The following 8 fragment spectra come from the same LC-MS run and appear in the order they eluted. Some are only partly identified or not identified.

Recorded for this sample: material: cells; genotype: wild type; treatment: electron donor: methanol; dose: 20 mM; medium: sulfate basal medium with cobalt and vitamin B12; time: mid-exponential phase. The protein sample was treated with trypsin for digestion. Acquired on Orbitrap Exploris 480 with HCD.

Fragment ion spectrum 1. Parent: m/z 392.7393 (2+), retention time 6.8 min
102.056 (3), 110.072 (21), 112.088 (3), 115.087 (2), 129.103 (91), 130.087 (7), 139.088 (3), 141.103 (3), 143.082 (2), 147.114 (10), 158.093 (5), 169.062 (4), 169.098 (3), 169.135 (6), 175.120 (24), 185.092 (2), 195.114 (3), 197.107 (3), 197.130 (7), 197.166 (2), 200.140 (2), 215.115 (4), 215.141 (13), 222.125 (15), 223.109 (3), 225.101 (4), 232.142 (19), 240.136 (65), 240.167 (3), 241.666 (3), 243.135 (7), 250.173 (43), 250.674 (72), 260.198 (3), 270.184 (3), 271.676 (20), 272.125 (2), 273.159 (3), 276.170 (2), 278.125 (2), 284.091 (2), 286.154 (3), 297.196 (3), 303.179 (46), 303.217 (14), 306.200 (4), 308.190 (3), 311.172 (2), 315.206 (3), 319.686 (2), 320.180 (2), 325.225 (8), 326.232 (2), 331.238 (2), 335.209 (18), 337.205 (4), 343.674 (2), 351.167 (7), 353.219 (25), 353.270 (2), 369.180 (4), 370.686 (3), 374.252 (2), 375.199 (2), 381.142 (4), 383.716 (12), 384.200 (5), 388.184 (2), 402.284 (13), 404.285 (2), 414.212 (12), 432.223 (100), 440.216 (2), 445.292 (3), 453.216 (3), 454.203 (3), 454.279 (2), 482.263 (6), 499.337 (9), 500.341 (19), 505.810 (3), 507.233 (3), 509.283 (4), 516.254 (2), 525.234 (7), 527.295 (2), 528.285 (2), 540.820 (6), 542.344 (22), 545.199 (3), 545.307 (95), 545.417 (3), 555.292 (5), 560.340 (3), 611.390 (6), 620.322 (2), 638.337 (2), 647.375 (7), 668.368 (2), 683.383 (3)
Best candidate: LEPAAKR
Estimated confidence: more likely than not, 65%
Neutral mass: 783.464 Da
Interpreted peaks: 175.120 [y1] | 303.217 [y2] | 374.252 [y3] | 445.292 [y4] | 542.344 [y5] | 271.676 [y5++] | 243.135 [b2] | 482.263 [b5] | 158.093 [y1-NH3] | 215.141 [a2] | 102.056 [Imm-E] | 112.088 [Imm-R-NH3]

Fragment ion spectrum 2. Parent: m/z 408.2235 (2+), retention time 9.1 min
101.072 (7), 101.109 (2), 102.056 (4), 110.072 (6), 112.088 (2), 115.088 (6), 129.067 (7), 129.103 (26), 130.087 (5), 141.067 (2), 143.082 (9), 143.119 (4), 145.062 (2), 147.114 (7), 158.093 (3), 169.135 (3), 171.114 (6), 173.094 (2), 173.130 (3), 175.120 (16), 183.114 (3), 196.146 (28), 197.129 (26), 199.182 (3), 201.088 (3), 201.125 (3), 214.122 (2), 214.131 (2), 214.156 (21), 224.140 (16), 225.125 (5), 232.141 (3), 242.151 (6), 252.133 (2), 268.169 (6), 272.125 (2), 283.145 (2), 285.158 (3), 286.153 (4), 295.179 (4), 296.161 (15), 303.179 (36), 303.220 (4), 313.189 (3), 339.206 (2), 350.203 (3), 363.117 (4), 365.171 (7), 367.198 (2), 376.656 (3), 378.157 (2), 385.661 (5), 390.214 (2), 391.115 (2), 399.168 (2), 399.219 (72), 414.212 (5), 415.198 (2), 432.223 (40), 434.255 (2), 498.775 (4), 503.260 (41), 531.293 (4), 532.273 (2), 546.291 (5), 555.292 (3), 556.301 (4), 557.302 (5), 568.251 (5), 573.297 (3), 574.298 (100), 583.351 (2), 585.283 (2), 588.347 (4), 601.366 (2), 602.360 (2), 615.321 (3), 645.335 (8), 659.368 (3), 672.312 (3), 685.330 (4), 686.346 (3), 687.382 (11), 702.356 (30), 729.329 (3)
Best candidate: QLAAEGAR
Estimated confidence: highly likely, 95%
Modifications: none
Elemental formula: C33H58N12O12
Mass error: +3.3 ppm
Cleavages seen: 6 of 7
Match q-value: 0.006
Neutral mass: 814.432 Da
Order taken from the database: G6-A7
Interpreted peaks: 175.120 [y1] | 303.179 [y3] | 432.223 [y4] | 503.260 [y5] | 252.133 [y5++] | 574.298 [y6] | 687.382 [y7] | 242.151 [b2] | 313.189 [b3] | 158.093 [y1-NH3] | 286.153 [y3-NH3] | 414.212 [y4-H2O] | 415.198 [y4-NH3] | 224.140 [b2-H2O] | 225.125 [b2-NH3] | 295.179 [b3-H2O] | 296.161 [b3-NH3] | 367.198 [b4-NH3] | 101.072 [a1] | 214.156 [a2] | 399.219 [prec-H2O++] | 115.088 [int. AA-CO] | 129.067 [int. GA] | 143.082 [int. AA] | 173.094 [int. AE-CO] | 201.088 [int. AE] | 272.125 [int. AAE] | 102.056 [Imm-E] | 112.088 [Imm-R-NH3]

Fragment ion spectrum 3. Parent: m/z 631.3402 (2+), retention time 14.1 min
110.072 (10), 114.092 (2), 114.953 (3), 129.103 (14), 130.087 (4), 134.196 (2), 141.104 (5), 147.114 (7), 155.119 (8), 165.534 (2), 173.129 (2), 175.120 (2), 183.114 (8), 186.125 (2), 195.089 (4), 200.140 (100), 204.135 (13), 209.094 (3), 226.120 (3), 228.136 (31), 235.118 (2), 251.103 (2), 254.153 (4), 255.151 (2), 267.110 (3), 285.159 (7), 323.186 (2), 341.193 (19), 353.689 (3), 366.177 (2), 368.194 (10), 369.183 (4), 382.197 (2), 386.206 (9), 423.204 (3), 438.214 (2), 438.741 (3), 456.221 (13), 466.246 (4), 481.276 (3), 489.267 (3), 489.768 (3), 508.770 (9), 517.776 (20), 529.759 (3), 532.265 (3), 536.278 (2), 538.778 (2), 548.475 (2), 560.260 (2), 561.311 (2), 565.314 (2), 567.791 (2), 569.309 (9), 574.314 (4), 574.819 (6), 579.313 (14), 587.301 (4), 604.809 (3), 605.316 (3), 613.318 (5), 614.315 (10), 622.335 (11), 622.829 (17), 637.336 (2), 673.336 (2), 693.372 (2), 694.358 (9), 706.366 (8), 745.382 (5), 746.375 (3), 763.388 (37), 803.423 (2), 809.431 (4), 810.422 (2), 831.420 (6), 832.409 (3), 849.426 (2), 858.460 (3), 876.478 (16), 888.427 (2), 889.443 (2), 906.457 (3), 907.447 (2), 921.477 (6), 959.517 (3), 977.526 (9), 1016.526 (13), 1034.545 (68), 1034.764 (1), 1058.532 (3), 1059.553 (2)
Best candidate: no peptide assigned
Neutral mass: 1260.666 Da

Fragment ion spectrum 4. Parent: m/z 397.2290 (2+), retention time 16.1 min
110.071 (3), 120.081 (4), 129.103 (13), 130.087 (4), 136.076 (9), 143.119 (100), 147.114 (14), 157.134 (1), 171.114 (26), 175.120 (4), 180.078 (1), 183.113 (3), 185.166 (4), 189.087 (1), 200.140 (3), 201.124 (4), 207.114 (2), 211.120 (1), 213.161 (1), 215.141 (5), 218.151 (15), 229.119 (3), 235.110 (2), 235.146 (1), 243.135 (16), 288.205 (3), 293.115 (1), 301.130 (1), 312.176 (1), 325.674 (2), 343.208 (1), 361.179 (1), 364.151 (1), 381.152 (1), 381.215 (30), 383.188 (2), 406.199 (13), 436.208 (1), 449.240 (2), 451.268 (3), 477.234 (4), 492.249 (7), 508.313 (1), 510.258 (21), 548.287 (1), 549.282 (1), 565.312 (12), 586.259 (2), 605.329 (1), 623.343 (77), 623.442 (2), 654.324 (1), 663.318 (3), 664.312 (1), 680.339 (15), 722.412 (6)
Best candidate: AVLEYAK
Estimated confidence: almost certain, 98%
Modifications: none
Elemental formula: C37H60N8O11
Mass error: +6.7 ppm
Cleavages seen: 6 of 6
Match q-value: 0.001
Neutral mass: 792.443 Da
Order taken from the database: none
Interpreted peaks: 147.114 [y1] | 218.151 [y2] | 381.215 [y3] | 510.258 [y4] | 623.343 [y5] | 312.176 [y5++] | 722.412 [y6] | 171.114 [b2] | 129.103 [y1-H2O] | 130.087 [y1-NH3] | 200.140 [y2-H2O] | 201.124 [y2-NH3] | 492.249 [y4-H2O] | 605.329 [y5-H2O] | 143.119 [a2] | 185.166 [int. VL-CO] | 207.114 [int. YA-CO] | 213.161 [int. VL] | 215.141 [int. LE-CO] | 235.110 [int. YA] | 243.135 [int. LE] | 293.115 [int. EY] | 364.151 [int. EYA] | 406.199 [int. LEY] | 477.234 [int. LEYA] | 136.076 [Imm-Y]

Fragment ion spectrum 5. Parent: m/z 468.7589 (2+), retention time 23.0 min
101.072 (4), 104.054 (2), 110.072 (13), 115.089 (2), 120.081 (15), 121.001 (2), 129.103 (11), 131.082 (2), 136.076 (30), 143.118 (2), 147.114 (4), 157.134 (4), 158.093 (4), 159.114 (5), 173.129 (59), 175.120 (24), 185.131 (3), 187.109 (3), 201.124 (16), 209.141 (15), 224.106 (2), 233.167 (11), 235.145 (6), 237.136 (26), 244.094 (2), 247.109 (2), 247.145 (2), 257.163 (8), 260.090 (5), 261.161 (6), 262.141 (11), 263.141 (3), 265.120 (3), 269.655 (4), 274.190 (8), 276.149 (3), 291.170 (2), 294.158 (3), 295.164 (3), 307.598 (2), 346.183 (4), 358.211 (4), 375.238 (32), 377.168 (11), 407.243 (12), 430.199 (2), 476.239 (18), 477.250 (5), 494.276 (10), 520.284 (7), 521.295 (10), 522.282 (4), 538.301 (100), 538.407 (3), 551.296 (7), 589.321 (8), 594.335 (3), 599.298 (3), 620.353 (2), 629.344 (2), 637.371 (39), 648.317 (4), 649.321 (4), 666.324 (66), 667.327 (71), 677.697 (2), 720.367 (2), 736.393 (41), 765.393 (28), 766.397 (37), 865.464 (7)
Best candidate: TVFIVDDK
Estimated confidence: highly likely, 95%
Modifications: none
Elemental formula: C43H69N9O14
Mass error: +7.3 ppm
Cleavages seen: 6 of 7
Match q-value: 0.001
Neutral mass: 935.503 Da
Order taken from the database: T1-V2
Interpreted peaks: 147.114 [y1] | 262.141 [y2] | 377.168 [y3] | 476.239 [y4] | 589.321 [y5] | 295.164 [y5++] | 736.393 [y6] | 201.124 [b2] | 129.103 [y1-H2O] | 173.129 [a2] | 120.081 [Imm-F]
Probably mixed in: HVGLSGDVVYTVR, charge 3, m/z 467.92; its peaks: 175.120 [y1] | 237.136 [b2] | 274.190 [y2] | 294.158 [b3] | 375.238 [y3] | 407.243 [b4] | 494.276 [b5] | 538.301 [y4] | 551.296 [b6] | 637.371 [y5] | 666.324 [b7] | 765.393 [b8]

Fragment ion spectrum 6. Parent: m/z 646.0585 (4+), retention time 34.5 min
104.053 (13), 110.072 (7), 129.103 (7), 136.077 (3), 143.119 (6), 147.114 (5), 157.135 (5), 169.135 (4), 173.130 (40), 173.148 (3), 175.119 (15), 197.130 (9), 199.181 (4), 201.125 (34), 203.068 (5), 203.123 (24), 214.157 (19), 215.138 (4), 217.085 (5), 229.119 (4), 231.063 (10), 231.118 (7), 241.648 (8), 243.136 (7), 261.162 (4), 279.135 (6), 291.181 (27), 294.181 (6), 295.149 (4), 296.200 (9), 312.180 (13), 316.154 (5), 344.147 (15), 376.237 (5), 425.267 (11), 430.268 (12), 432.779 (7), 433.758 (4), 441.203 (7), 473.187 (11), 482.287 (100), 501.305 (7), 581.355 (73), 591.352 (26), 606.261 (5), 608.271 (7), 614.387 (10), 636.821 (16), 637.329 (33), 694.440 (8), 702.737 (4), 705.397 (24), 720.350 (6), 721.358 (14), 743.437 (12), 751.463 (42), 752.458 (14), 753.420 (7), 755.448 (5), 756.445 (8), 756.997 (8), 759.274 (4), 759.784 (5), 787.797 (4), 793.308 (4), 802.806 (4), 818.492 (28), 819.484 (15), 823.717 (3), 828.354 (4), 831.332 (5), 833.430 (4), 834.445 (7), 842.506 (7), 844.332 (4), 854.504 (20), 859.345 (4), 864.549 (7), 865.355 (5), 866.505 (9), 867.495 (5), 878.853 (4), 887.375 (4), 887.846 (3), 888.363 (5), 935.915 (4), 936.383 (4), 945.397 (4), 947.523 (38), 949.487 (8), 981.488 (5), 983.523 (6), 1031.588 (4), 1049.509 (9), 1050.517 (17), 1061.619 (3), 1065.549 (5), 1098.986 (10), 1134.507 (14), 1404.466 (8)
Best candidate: unidentified
Neutral mass: 2580.205 Da
Several fragments fit a peptide of similar m/z: DDIELNPSLFK, charge 2, m/z 645.83; its peaks: 147.114 [y1] | 231.063 [b2] | 294.181 [y2] | 344.147 [b3] | 473.187 [b4] | 591.352 [y5] | 705.397 [y6] | 947.523 [y8]

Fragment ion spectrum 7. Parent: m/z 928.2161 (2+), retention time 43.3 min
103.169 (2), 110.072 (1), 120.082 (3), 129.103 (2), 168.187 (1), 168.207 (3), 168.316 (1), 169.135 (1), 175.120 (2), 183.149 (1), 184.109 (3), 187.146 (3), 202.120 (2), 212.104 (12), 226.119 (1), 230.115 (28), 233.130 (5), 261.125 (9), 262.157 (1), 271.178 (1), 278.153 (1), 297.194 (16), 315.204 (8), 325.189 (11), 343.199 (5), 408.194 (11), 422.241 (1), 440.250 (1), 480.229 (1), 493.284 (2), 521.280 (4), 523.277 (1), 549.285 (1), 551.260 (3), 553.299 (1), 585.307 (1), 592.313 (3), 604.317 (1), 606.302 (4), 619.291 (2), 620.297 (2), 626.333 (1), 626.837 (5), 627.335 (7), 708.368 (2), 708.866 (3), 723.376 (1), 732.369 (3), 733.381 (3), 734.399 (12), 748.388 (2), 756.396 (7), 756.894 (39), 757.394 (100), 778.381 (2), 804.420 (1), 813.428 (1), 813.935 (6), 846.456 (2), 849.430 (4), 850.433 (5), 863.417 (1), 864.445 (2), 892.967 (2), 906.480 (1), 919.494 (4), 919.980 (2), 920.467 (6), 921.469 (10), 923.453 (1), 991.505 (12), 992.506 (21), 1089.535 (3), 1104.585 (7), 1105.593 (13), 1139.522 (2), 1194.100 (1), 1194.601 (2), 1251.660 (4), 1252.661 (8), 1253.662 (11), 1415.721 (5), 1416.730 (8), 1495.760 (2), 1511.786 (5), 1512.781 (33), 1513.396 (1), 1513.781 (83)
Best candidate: no reliable match
Neutral mass: 1854.418 Da

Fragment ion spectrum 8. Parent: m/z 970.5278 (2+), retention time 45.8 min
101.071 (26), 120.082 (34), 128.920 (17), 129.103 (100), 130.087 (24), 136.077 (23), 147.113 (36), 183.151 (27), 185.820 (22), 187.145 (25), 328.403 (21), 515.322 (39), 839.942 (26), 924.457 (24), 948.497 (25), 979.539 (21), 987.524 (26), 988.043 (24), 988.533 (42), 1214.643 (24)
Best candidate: no peptide assigned
Neutral mass: 1939.041 Da